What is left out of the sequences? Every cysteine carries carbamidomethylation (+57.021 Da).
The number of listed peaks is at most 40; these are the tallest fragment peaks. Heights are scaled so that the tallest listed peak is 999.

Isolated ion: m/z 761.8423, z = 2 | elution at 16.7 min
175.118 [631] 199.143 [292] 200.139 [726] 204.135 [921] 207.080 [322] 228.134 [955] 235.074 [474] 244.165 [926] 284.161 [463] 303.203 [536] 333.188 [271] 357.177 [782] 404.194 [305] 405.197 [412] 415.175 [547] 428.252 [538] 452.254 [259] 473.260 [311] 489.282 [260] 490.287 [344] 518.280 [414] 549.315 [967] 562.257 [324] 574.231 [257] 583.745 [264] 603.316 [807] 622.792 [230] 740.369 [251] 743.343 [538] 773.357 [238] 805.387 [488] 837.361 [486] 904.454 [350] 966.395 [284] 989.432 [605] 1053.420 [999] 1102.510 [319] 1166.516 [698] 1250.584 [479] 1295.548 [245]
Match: NLELSENNM[+15.9949]EASR
Reliability: secure
Formula: C59H99N19O26S | Calculated monoisotopic mass: 1521.6729 Da | Neutral mass: 1521.670 Da
Explained peaks: y1+ = 175.118; y3+ = 333.188; y7+ = 837.361; y8+ = 966.395; y9+ = 1053.420; y10+ = 1166.516; y11+ = 1295.548; b2+ = 228.134; b3+ = 357.177; y7-CH4SO+ = 773.357; y9-CH4SO+ = 989.432; y10-CH4SO+ = 1102.510; b4-H2O+ = 452.254; a2+ = 200.139

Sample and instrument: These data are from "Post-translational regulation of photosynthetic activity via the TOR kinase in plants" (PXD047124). This one is from Nicotiana benthamiana. Sample conditions: material: leaf; treatment: biotin labelling; time: 2 h; extract: streptavidin enrichment of biotinylated proteins. Digested with trypsin. The spectra come from Q Exactive, and fragmentation was by HCD.